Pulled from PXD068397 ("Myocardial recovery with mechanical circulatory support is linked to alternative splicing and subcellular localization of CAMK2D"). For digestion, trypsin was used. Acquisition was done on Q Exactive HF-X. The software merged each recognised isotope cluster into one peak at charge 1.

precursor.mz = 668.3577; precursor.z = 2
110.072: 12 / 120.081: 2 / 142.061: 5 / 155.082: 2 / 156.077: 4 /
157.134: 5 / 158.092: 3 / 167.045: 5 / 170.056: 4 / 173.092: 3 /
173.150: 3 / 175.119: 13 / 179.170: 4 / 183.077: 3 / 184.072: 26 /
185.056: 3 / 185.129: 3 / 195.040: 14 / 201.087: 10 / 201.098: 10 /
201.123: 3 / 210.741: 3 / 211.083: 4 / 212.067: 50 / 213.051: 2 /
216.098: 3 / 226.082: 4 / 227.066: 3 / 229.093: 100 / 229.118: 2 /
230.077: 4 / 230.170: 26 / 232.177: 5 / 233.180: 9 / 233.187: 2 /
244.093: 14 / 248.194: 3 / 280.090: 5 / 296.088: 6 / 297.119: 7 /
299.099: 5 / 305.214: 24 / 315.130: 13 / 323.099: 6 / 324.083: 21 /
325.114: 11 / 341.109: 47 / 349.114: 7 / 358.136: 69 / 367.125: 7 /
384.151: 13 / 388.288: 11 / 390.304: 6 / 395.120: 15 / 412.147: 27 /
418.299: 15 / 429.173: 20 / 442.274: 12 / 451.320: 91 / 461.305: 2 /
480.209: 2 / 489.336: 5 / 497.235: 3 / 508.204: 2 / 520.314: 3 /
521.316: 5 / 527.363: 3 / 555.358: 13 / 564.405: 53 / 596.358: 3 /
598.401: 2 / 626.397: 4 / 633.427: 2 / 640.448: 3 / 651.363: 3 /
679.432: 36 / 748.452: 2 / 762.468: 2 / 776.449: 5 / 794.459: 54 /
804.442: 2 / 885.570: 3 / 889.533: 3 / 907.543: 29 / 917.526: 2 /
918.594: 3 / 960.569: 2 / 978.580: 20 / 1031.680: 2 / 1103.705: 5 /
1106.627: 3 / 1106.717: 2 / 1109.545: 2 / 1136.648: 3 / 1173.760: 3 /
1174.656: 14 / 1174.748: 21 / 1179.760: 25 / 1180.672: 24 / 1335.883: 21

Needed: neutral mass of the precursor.
Neutral mass = 2 × (m/z − 1.00728) = 1334.701 Da.

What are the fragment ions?
y1 at 451.320 | y2 at 564.405 | y3 at 679.432 | y4 at 794.459 | y5 at 907.543 | y6 at 978.580 | b2 at 229.093 | b3 at 358.136 | b4 at 429.173 | y4-H2O at 776.449 | y5-H2O at 889.533 | y6-H2O at 960.569 | b2-H2O at 211.083 | b2-NH3 at 212.067 | b3-NH3 at 341.109 | b4-NH3 at 412.147 | a2 at 201.098 | int. AL-CO at 157.134 | int. EA-CO at 173.092 | int. EA-H2O at 183.077 | int. AL at 185.129 | int. EA at 201.087 | int. LD-CO at 201.123 | int. NE-CO at 216.098 | int. NE-H2O at 226.082 | int. LD at 229.118 | int. NE at 244.093 | int. NEA-H2O at 297.119 | int. NEA at 315.130 | cleaved tag at 305.214

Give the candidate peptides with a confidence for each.
NNEALDDLK[TMTpro] - 0.99